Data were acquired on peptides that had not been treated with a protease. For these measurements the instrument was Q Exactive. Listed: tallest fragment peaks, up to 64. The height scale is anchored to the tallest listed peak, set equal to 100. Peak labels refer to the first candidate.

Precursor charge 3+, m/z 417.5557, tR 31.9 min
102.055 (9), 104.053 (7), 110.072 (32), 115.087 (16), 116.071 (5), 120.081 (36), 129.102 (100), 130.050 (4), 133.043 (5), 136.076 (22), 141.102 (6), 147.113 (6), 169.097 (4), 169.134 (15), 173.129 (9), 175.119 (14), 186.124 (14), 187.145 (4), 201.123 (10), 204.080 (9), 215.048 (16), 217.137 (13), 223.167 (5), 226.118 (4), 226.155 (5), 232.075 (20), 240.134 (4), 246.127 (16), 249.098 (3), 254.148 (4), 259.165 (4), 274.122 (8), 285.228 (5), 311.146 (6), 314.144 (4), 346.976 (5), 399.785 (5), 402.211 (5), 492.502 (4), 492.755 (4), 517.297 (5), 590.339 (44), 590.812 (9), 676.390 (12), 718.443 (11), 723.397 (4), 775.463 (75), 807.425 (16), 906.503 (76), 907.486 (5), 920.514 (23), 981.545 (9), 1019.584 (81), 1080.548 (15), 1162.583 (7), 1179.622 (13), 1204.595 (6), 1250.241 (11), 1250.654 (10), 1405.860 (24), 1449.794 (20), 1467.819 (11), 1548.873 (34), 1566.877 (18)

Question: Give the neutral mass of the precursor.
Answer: In daltons, 1249.645, from (m/z − 1.00728) × 3.

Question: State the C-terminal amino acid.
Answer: Valine, symbol V.

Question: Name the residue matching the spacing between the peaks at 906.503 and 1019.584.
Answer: A gap of 113.081 fits leucine or isoleucine (L/I), residue mass 113.084.

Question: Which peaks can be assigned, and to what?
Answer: [(104.05, "Imm-M"), (133.04, "Imm-C(cam)"), (204.08, "a2"), (232.08, "b2"), (590.34, "y5"), (718.44, "y6"), (775.46, "y7"), (906.50, "y8"), (1019.58, "y9"), (1162.58, "y10-NH3"), (1179.62, "y10"), (1250.65, "precursor")]

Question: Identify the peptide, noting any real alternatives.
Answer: AC[Carbamidomethyl]LMGKGMKRV
Confidence in the match: 0.99
Alternative assignments: -